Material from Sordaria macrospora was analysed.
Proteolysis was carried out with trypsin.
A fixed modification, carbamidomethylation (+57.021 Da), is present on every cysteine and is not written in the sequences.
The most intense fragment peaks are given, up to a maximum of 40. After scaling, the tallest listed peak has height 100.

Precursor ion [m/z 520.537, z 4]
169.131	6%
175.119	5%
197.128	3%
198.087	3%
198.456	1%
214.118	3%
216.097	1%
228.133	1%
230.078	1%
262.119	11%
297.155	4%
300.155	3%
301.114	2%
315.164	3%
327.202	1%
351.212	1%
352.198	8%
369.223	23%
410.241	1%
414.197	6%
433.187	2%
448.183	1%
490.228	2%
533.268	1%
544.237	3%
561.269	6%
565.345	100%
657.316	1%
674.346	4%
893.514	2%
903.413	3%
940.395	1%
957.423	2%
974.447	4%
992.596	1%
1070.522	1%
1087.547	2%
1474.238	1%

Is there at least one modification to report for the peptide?
No, nothing to report.

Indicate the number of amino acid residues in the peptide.
19 residues in total.

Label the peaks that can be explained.
175.12  y1
369.22  y3
565.35  y5
893.51  y8
992.60  y9
262.12  b2
490.23  b4
561.27  b5
674.35  b6
903.41  b8
974.45  b9
1087.55  b10
351.21  y3-H2O
352.20  y3-NH3
544.24  b5-NH3
657.32  b6-NH3
957.42  b9-NH3
1070.52  b10-NH3
533.27  a5
197.13  internal-PV
198.09  internal-NT-H2O
214.12  internal-VN
216.10  internal-NT
228.13  internal-NI
230.08  internal-ND
297.16  internal-VNT-H2O
300.16  internal-IDA
301.11  internal-NDA
315.16  internal-VNT
327.20  internal-IVN
414.20  internal-NIDA

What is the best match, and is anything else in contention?
1) FNIDAINDAIVNTIPVPPR | very high, 99%